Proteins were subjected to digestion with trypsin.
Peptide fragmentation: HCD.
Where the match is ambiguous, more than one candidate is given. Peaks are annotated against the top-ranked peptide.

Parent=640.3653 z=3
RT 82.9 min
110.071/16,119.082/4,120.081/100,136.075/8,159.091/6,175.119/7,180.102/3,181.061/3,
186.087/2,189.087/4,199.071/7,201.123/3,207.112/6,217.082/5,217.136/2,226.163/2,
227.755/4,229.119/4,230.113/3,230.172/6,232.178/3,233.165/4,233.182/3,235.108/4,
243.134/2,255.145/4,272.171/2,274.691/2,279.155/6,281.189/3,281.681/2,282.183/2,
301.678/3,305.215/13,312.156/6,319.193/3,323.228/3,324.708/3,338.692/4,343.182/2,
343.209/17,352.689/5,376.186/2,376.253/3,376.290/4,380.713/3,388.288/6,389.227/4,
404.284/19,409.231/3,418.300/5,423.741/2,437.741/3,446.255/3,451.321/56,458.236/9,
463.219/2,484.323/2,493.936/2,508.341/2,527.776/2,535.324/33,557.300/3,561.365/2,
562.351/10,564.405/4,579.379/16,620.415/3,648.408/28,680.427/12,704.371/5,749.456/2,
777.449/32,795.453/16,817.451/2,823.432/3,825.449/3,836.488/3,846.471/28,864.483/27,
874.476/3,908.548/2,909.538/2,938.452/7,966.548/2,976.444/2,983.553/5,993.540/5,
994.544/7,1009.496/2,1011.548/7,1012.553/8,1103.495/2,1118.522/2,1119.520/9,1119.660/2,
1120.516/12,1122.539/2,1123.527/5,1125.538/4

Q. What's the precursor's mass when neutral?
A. First m/z − 1.00728, then × 3: 1918.074 Da.

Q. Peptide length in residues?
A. A total of 11 residues.

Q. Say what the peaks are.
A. y1 = 451.321, y1++ = 226.163, y2 = 579.379, y3 = 680.427, y4 = 795.453, b1 = 404.284, b2 = 535.324, b3 = 648.408, b4 = 777.449, b5 = 864.483, b6 = 1011.548, y2-H2O = 561.365, y2-NH3 = 562.351, y2-NH3++ = 281.681, y4-H2O++ = 389.227, y5-NH3++ = 446.255, b5-H2O = 846.471, b6-H2O = 993.540, a1 = 376.290, a3 = 620.415, a4 = 749.456, a5 = 836.488, a6 = 983.553, int(ES-CO) = 189.087, int(ES-H2O) = 199.071, int(ID-CO) = 201.123, int(SF-CO) = 207.112, int(ES) = 217.082, int(ID) = 229.119, int(TQ) = 230.113, int(SF) = 235.108, int(LE) = 243.134, int(FID) = 376.186, int(SFID) = 463.219, imm F = 120.081, intact tag = 305.215, b6 M+1 = 1012.553

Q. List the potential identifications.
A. [TMTpro]-VMLESFIDTQK[TMTpro]
Match probability: 0.99

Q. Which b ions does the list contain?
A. b1, b2, b3, b4, b5 and b6.

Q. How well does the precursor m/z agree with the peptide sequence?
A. Referenced to the computed m/z of 640.3650, the error is +0.5 ppm.